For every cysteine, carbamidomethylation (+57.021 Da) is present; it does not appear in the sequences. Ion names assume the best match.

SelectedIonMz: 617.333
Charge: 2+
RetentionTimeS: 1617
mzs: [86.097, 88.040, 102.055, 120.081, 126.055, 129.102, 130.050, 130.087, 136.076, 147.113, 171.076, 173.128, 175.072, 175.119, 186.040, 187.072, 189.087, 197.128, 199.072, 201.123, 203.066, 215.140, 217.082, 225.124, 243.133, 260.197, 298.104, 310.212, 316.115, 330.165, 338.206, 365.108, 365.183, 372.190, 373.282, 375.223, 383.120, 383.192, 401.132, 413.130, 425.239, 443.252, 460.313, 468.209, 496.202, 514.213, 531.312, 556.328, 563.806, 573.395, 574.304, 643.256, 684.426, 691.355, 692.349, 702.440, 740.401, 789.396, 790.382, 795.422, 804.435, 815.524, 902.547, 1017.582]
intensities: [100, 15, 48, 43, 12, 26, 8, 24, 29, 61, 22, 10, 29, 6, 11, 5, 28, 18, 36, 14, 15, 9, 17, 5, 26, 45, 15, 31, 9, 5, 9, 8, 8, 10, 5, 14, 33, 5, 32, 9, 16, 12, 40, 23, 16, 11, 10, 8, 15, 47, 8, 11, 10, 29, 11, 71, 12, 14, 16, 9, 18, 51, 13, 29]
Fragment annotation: 147.11 y1 +K, 260.20 y2 +I, 373.28 y3 +L, 460.31 y4 +S, 573.40 y5 +I, 702.44 y6 +E, 815.52 y7 +L, 1017.58 y9 +N(deam)S, 217.08 b2 +ES, 129.10 y1-H2O, 130.09 y1-NH3, 684.43 y6-H2O, 199.07 b2-H2O, 401.13 b4-H2O, 514.21 b5-H2O, 643.26 b6-H2O, 102.06 a1, 189.09 a2, 173.13 int(SL-CO), 175.07 int(SN(deam)-CO), 201.12 int(SL), 203.07 int(SN(deam)), 215.14 int(LE-CO), 225.12 int(LE-H2O), 243.13 int(LE), 330.17 int(SLE), 443.25 int(SLEI), 86.10 immonium L/I
Proposed sequence: ESN(deam)SLEISLIK (confidence 99%)
Molecular formula: C53H92N12O21; Calculated monoisotopic mass: 1232.6500 Da; Intensity explained: 60%; Bonds covered: 8 of 10; Taxon: Homo sapiens; Measured neutral mass: 1232.651 Da; Order taken from the database: E1-S2, N3-S4

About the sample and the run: The sample was sourced from Homo sapiens. Experimental condition: run type: fraction series; strain: MHCC97H; material: cells; health: hepatocellular carcinoma; method: Q Exactive, data-dependent LC-MS/MS; fraction: fraction 24. Fragmentation mode: HCD.